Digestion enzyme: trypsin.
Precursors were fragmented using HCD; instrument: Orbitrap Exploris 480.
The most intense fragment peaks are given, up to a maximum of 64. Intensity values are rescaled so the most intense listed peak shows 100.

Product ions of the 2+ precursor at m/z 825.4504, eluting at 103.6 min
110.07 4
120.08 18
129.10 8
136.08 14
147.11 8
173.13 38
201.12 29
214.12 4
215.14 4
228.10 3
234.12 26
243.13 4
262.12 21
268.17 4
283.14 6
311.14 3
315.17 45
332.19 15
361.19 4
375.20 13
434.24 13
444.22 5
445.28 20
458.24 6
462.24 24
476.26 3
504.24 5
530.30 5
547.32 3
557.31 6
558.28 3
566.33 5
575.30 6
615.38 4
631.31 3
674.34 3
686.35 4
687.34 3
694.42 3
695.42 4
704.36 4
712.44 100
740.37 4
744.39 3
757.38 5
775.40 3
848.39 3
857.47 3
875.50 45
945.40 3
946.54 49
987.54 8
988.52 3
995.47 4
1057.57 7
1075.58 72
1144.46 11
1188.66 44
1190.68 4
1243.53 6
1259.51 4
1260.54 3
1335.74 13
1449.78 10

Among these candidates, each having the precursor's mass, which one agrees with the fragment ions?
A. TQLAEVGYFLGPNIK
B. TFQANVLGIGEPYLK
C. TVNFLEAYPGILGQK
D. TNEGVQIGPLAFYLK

C, TVNFLEAYPGILGQK. A count of matched b and y ions gives 1 for A, 1 for B, 16 for C and 1 for D.

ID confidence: 99%
Ion assignments:
712.44  y7
1075.58  y10
946.54  y9
315.17  b3
875.50  y8
1188.66  y11
173.13  a2
201.12  b2
462.24  b4
445.28  y4
120.08  imm F
332.19  y3
136.08  imm Y
375.20  internal-NFL
434.24  a4
1335.74  y12
1449.78  y13
147.11  y1
129.10  y1-H2O
1057.57  y10-H2O
557.31  b5-H2O
504.24  internal-NFLE
444.22  b4-H2O
566.33  internal-PGILGQ
757.38  b7-H2O
615.38  y6
268.17  internal-PGI
361.19  internal-VNF
686.35  b6-H2O
243.13  internal-LE
214.12  internal-VN
704.36  b6
215.14  internal-LE-CO
775.40  b7
Probable second peptide in the scan: GFGFVC[+45.9877]FSSPEEATK [z=2] - b3 262.12, y6 674.34, y8 848.39, y9 995.47, y10 1144.46, y11 1243.53